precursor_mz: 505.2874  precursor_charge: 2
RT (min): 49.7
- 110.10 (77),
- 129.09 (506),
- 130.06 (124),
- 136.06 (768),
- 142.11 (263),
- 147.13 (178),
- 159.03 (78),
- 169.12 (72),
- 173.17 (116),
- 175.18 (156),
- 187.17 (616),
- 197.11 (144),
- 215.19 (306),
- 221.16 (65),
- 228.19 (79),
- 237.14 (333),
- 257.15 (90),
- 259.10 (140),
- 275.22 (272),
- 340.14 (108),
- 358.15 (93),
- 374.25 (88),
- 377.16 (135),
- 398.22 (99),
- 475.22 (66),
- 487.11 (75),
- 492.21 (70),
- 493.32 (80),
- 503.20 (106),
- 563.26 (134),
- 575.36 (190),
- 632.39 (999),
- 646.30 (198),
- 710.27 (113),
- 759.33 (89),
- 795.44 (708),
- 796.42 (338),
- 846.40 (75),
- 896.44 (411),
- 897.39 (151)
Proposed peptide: ITYGGGSVKK
Certainty: almost certain, 99%
Also possible: nothing close
Theoretical neutral mass: 1008.5604 Da | Matched intensity: 70% | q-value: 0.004 | Protein match: NADPH-dependent aldehyde reductase YqhD (yqhD, Q46856) | Specificity: one end was not made by the enzyme
Ion assignments: y_1+ 147.13 | y_2+ 275.22 | y_3+ 374.25 | y_6+ 575.36 | y_7+ 632.39 | y_8+ 795.44 | y_8++ 398.22 | y_9+ 896.44 | b_2+ 215.19 | b_5+ 492.21 | y_1-H2O+ 129.09 | y_2-H2O+ 257.15 | b_2-H2O+ 197.11 | b_5-NH3+ 475.22 | b_9-NH3+ 846.40 | a_2+ 187.17 | immonium Y 136.06 | y_8+ M+1 796.42 | y_9+ M+1 897.39

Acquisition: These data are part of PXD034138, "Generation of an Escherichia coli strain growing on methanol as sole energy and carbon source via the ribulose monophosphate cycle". Biological source: Escherichia coli. The protein sample was treated with trypsin for digestion. Which instrument? Orbitrap Fusion Lumos. The fragment scans are low resolution (about ±0.5 m/z).